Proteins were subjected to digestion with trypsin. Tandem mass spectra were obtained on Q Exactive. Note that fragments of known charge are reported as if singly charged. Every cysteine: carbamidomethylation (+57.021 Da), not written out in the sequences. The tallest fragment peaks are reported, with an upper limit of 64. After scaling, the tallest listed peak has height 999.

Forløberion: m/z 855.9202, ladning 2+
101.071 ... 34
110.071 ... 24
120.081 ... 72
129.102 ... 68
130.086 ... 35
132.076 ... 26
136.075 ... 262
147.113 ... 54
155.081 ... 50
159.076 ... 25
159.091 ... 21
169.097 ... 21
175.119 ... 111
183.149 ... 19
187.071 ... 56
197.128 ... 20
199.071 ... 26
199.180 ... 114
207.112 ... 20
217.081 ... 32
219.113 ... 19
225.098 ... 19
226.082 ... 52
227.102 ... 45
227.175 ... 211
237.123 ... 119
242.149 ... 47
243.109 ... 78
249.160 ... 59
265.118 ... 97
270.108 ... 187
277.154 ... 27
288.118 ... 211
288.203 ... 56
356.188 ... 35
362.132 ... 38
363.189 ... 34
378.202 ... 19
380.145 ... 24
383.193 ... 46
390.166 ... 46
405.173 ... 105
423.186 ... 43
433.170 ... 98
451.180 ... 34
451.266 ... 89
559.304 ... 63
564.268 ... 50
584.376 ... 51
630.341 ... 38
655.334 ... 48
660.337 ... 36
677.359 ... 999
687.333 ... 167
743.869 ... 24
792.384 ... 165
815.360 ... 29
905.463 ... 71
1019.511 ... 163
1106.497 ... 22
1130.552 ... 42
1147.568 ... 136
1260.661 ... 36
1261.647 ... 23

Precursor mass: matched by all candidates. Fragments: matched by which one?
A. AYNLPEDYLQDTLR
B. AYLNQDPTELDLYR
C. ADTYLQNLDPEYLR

(C)

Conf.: very high, 99%
Peak annotations: 677.359 (y5) | 136.075 (immonium Y) | 288.118 (b3) | 270.108 (b3-H2O) | 792.384 (y6) | 1019.511 (y8) | 1147.568 (y9) | 237.123 (int TY-CO) | 175.119 (y1) | 433.170 (b4-H2O) | 265.118 (int TY) | 451.266 (y3) | 243.109 (int QN) | 905.463 (y7) | 249.160 (int YL-CO) | 288.203 (y2) | 187.071 (b2) | 564.268 (b5) | 242.149 (int LQ) | 390.166 (int PEY) | 227.102 (int PE) | 423.186 (a4) | 1130.552 (y9-NH3) | 362.132 (int DTY-H2O) | 660.337 (y5-NH3) | 1260.661 (y10) | 451.180 (b4) | 101.071 (immonium Q) | 217.081 (int DT) | 277.154 (int YL) | 199.071 (int DT-H2O) | 159.076 (a2) | 380.145 (int DTY) | 378.202 (int TYL)